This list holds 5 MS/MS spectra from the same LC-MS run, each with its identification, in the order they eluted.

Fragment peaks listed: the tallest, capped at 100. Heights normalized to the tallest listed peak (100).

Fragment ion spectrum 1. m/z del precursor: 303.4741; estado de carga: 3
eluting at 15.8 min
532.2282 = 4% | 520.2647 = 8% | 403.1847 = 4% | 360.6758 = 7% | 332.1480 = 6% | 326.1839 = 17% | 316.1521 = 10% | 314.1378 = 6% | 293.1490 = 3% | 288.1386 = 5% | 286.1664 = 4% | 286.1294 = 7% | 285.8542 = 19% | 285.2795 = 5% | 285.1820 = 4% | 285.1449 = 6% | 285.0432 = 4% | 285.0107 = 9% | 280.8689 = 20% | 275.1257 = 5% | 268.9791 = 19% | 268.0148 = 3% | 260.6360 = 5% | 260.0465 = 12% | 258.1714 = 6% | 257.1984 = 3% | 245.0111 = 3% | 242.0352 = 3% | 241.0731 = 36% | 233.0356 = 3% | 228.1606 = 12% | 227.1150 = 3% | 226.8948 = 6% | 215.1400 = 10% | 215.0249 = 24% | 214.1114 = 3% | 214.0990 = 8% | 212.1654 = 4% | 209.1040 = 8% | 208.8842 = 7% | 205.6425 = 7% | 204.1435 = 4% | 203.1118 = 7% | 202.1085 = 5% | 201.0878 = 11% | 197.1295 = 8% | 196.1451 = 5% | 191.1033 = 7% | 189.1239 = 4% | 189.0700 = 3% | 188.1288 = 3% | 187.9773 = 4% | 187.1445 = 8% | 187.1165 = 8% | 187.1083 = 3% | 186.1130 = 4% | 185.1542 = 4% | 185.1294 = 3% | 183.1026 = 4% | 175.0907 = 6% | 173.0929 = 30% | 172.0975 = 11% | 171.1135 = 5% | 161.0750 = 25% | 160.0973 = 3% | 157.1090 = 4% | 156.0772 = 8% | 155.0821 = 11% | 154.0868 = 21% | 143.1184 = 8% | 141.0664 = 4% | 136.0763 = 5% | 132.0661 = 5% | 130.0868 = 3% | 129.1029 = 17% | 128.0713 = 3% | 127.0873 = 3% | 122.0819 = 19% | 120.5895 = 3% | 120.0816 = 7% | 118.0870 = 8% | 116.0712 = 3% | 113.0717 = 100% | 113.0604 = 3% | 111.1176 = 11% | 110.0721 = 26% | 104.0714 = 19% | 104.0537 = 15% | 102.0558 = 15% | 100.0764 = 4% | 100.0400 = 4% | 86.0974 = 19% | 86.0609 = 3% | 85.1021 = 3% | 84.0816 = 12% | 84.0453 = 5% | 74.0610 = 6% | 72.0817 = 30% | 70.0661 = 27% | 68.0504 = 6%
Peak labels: 118.09 (y1) | 189.12 (y2) | 326.18 (y3) | 520.26 (y5) | 260.64 (y5^2) | 360.68 (y7^2) | 189.07 (b2) | 100.08 (y1-H2O) | 171.11 (y2-H2O) | 316.15 (y6-H2O^2) | 161.08 (a2) | 72.08 (imm. V) | 84.05 (imm. E-H2O) | 102.06 (imm. E) | 104.05 (imm. M) | 110.07 (imm. H)
Match: GMAEGHHAV
Reliability: high
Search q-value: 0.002

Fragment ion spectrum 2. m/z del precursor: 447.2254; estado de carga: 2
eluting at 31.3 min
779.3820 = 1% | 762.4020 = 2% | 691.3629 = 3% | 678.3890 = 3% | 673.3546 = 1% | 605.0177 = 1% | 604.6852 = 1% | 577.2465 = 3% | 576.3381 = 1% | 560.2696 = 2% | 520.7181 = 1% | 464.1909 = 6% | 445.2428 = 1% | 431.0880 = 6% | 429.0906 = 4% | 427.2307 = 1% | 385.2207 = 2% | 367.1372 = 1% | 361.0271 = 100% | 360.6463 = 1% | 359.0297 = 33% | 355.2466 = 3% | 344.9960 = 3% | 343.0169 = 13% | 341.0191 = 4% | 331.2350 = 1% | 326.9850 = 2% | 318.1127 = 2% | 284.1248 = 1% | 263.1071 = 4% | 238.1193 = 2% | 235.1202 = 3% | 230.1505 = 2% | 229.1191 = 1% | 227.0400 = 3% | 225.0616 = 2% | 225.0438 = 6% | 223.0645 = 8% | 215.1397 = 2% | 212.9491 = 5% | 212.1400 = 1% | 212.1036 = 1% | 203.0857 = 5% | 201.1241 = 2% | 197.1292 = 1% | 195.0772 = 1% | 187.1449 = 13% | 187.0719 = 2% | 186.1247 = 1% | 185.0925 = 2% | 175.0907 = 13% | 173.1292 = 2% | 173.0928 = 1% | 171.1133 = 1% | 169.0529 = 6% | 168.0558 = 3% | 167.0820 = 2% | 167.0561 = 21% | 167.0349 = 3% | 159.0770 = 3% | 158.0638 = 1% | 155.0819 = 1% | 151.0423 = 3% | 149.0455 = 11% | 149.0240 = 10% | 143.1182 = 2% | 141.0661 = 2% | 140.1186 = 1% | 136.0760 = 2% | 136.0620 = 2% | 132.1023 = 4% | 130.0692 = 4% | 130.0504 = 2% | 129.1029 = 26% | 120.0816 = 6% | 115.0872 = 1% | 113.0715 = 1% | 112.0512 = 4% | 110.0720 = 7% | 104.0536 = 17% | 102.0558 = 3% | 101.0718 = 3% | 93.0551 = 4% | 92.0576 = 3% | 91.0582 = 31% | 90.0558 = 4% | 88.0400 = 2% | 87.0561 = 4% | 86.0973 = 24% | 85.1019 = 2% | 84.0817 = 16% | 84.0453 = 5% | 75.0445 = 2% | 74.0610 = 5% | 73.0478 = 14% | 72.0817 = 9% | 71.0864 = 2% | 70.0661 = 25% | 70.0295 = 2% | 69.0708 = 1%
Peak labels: 132.10 (y1) | 331.24 (y3) | 576.34 (y6) | 691.36 (y7) | 762.40 (y8) | 203.09 (b2) | 318.11 (b3) | 673.35 (y7-H2O) | 175.09 (a2) | 74.06 (imm. T) | 84.08 (imm. K-NH3) | 86.10 (imm. L/I) | 88.04 (imm. D) | 104.05 (imm. M)
Match: MADSGTKAL
Reliability: high
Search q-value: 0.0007

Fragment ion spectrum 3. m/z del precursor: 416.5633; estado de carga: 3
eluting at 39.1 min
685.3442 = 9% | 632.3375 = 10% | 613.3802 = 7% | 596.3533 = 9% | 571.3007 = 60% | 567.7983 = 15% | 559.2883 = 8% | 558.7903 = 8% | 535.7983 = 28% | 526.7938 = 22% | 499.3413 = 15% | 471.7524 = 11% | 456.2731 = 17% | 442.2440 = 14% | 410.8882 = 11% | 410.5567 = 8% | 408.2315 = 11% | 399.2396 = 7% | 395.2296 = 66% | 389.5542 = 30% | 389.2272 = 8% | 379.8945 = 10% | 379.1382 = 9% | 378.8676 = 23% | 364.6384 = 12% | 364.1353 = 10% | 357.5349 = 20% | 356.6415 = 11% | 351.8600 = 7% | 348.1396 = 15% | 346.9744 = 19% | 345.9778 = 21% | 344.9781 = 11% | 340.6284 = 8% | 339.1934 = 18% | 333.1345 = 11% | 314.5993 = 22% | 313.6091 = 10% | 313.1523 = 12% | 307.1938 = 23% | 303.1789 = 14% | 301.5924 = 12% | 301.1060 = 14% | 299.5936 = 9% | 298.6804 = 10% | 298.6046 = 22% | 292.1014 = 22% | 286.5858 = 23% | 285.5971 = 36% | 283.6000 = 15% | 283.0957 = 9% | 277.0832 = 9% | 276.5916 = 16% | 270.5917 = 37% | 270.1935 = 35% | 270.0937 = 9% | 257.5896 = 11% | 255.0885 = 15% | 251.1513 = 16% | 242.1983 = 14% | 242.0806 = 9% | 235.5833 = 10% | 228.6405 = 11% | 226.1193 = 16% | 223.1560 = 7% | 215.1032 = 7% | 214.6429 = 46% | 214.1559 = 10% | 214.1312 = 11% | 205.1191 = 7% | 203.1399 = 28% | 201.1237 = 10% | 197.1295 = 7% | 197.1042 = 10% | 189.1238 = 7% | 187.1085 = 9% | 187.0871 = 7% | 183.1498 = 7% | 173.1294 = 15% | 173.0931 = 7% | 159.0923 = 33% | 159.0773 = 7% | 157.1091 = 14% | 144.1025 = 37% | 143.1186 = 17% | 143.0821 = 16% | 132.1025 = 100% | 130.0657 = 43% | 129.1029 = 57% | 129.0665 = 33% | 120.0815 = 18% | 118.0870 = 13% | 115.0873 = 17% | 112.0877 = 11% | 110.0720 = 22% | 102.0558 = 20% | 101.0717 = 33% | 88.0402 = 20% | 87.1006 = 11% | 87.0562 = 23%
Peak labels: 132.10 (y1) | 339.19 (y5^2) | 270.19 (b2) | 456.27 (b3) | 228.64 (b3^2) | 571.30 (b4) | 685.34 (b5) | 558.79 (b8^2) | 613.38 (y5-CH4SO) | 307.19 (y5-CH4SO^2) | 242.20 (a2) | 395.23 (precursor-CH4SO^3) | 410.56 (precursor-H2O^3) | 410.89 (precursor-NH3^3) | 87.06 (imm. N) | 88.04 (imm. D) | 112.09 (imm. R-NH3) | 159.09 (imm. W) | 559.29 (b8^2+i)
Match: RLWDNM[Oxidation]RKL
Reliability: very high
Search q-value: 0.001

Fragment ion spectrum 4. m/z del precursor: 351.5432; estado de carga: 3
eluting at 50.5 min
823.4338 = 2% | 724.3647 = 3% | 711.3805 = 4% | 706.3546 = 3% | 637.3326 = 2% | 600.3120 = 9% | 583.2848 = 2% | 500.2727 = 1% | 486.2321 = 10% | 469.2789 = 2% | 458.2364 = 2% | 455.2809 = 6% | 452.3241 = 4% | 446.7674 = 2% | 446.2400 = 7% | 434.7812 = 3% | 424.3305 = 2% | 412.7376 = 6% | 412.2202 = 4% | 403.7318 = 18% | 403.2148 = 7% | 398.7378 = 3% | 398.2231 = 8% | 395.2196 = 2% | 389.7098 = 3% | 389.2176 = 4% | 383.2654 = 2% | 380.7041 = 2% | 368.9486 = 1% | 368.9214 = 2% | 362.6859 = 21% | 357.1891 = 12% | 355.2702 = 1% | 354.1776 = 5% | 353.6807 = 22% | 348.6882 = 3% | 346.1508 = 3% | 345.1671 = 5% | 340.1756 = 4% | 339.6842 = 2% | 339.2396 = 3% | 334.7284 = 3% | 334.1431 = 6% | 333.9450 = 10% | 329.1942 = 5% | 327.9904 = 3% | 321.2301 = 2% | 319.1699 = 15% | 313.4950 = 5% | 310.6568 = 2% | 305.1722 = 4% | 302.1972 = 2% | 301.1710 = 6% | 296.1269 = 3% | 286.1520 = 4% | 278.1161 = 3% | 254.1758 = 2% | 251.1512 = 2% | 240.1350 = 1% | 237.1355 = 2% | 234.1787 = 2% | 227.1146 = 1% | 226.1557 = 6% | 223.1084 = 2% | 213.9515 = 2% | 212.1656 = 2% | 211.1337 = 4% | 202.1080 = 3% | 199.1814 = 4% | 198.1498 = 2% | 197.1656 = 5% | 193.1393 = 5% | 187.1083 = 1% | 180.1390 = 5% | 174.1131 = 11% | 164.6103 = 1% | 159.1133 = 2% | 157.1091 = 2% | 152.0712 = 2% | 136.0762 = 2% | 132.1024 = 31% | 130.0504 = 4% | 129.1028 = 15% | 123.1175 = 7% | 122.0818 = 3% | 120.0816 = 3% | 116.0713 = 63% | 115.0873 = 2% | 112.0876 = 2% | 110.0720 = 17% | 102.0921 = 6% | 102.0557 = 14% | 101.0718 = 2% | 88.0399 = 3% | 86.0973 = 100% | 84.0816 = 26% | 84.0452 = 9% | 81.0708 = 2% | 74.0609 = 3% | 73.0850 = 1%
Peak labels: 116.07 (y1) | 286.15 (b2) | 357.19 (b3) | 486.23 (b4) | 583.28 (b5) | 711.38 (b6) | 412.74 (b7^2) | 469.28 (b8^2) | 452.32 (y4-H2O) | 403.73 (b7-H2O^2) | 329.19 (a3) | 458.24 (a4) | 339.24 (PKL internal) | 355.27 (KLL internal) | 84.05 (imm. E-H2O) | 84.08 (imm. K-NH3) | 86.10 (imm. L/I) | 102.06 (imm. E) | 112.09 (imm. R-NH3)
Match: REAEPKLLP
Reliability: very high
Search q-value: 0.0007

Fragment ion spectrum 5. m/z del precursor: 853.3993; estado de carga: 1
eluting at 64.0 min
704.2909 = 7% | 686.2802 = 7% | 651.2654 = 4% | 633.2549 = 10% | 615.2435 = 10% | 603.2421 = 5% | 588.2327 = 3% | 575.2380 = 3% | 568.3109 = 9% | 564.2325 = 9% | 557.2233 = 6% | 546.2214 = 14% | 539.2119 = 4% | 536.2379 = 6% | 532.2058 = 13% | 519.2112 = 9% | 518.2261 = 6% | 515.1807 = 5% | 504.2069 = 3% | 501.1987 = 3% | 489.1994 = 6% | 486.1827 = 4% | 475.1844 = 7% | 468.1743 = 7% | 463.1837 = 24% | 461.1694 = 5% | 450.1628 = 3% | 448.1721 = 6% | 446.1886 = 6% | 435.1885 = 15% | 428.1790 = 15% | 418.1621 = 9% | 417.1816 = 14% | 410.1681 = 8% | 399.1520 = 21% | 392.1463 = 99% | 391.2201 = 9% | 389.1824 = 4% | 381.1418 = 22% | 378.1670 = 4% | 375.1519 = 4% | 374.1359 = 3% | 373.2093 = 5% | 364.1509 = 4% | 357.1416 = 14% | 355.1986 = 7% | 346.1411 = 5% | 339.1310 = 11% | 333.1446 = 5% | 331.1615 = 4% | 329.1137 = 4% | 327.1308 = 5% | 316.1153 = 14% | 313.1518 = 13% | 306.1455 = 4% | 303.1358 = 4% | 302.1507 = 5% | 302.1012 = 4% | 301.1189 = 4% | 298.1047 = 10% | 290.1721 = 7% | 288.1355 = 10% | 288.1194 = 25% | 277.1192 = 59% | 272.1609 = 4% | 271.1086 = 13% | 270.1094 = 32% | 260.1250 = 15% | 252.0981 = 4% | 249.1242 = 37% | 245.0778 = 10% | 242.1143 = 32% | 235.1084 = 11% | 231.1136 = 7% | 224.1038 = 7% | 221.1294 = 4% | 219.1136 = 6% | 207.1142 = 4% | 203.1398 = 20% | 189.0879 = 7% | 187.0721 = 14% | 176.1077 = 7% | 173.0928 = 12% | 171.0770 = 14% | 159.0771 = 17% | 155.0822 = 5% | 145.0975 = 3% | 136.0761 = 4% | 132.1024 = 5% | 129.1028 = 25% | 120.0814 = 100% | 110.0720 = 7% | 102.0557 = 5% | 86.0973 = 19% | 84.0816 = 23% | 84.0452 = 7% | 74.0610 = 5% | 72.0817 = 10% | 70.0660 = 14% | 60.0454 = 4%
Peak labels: 132.10 (y1) | 203.14 (y2) | 290.17 (y3) | 391.22 (y4) | 277.12 (b2) | 392.15 (b3) | 463.18 (b4) | 564.23 (b5) | 651.27 (b6) | 272.16 (y3-H2O) | 373.21 (y4-H2O) | 546.22 (b5-H2O) | 633.25 (b6-H2O) | 704.29 (b7-H2O) | 249.12 (a2) | 364.15 (a3) | 435.19 (a4) | 536.24 (a5) | 242.11 (ATS-H2O internal) | 260.13 (ATS internal) | 270.11 (DAT-H2O internal) | 288.12 (DAT internal) | 298.10 (EDA-H2O internal) | 316.12 (EDA internal) | 331.16 (ATSA internal) | 375.15 (DATS internal) | 60.05 (imm. S) | 74.06 (imm. T) | 84.05 (imm. E-H2O) | 86.10 (imm. L/I) | 102.06 (imm. E) | 120.08 (imm. F)
Match: FEDATSAL
Reliability: very high
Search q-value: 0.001

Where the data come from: The analysed material came from Homo sapiens. Recorded for this sample: strain: HAP1; material: cultured cells; extract: HLA class I immunopeptides (W6/32 immunoprecipitation). The experiment did not involve protease digestion of the sample. For these measurements the instrument was Q Exactive HF and fragmentation was done by HCD.